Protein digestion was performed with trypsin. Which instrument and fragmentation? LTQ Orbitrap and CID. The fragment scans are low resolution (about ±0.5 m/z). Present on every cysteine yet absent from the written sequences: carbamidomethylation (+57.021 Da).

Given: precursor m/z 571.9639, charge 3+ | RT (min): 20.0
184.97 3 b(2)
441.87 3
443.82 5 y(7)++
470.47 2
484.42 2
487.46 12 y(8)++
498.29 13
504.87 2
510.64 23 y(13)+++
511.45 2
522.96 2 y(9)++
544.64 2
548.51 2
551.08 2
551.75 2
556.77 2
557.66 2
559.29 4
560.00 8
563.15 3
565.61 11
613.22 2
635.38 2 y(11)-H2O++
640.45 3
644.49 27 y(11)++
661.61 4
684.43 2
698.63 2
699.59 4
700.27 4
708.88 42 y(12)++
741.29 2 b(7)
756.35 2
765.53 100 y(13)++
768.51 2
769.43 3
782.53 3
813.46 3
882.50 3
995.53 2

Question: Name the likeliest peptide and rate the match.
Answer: ALLEENASPTREEVR
Conf.: confident
Competing matches: nothing close

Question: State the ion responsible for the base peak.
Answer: m/z 765.53 corresponds to y(13)++, i.e. the last 13 residues (LEENASPTREEVR), charge 2+.

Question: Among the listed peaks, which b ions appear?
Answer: b2 and b7.

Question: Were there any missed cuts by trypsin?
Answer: Total missed: 1 (after R11).

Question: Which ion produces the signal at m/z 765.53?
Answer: The identity of the m/z 765.53 peak is y(13)++: the last 13 residues (LEENASPTREEVR), charge 2+.